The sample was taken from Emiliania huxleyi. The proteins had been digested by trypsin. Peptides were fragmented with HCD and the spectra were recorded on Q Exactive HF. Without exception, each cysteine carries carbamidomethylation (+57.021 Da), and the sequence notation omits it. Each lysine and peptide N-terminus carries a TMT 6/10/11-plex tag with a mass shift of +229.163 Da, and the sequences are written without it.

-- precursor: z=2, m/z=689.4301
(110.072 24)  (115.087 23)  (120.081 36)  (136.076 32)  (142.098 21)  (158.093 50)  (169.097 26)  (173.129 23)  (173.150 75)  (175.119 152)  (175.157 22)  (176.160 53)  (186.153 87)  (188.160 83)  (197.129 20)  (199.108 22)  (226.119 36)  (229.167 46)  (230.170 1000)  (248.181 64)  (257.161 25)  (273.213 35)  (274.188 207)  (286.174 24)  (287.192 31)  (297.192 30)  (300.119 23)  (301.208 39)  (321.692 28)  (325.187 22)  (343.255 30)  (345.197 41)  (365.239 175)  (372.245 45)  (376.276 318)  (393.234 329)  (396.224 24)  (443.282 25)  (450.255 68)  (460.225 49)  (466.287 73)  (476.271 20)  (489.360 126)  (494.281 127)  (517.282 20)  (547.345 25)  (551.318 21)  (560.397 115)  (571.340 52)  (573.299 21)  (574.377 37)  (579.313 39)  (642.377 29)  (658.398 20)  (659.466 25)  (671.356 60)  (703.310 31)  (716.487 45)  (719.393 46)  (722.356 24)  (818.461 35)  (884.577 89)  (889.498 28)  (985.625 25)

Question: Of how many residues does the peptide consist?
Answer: 9 amino acid residues.

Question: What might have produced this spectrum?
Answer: YTPAGVALK
Posterior probability: 0.99

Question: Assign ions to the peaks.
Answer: immonium Y (136.08), internal PAG (226.12), intact tag (230.17), internal PAGV (325.19), a_1 (365.24), y_1 (376.28), b_1 (393.23), internal PAGVA (396.22), a_2 (466.29), b_2-H2O (476.27), y_2 (489.36), b_2 (494.28), y_3 (560.40), y_4 (659.47), y_5 (716.49), b_5 (719.39), b_6 (818.46), y_7 (884.58), b_7 (889.50), y_8 (985.63)

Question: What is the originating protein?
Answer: Flavin-containing monooxygenase (EMIHUDRAFT_413815, R1CZQ0), residues 334 to 342.

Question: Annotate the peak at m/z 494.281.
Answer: The peak at m/z 494.281 is the ion b_2, which here means the first 2 residues (YT), charge 1+.

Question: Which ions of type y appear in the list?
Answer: y1, y2, y3, y4, y5, y7 and y8.